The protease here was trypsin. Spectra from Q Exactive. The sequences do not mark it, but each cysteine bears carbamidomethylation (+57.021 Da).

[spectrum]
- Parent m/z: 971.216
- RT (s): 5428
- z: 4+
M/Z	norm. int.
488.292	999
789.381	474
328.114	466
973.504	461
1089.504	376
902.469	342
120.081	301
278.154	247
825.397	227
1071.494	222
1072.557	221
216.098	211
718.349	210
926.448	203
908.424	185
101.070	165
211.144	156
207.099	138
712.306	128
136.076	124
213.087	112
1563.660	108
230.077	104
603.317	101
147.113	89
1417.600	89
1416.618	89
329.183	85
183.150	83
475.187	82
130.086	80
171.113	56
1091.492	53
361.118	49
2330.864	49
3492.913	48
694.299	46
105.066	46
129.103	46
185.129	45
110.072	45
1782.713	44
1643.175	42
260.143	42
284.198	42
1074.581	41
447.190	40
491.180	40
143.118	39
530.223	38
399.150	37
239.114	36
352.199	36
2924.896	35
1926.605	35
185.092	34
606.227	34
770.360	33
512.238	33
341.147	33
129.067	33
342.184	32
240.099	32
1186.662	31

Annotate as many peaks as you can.
y1 (147.113), y2 (278.154), y4 (488.292), y5 (603.317), y6 (718.349), y7 (789.381), y8 (902.469), y9 (973.504), y10 (1072.557), b3 (230.077), b4 (361.118), b7 (712.306), b8 (825.397), b9 (926.448), b10 (1089.504), b13 (1416.618), b14 (1563.660), y1-H2O (129.103), y1-NH3 (130.086), y2-H2O (260.143), b7-H2O (694.299), b9-H2O (908.424), b10-H2O (1071.494), int VA-CO (143.118), int VA (171.113), int PL-CO (183.150), int PD-CO (185.092), int AL (185.129), int PL (211.144), int PD (213.087), int SQ (216.098), int TH (239.114), int IVA (284.198), int PDD (328.114), int ISQ (329.183), int PLM (342.184), int ITH (352.199), int ADDP (399.150), int YPDD (491.180), int PDDFM (606.227), Q immonium (101.070), H immonium (110.072), F immonium (120.081), Y immonium (136.076)

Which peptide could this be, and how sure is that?
DGGMITHITYPDDFMSQQETTISQIVALADDPLMK, high, 99%

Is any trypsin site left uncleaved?
None were missed.

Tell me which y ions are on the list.
y1, y2, y4, y5, y6, y7, y8, y9 and y10.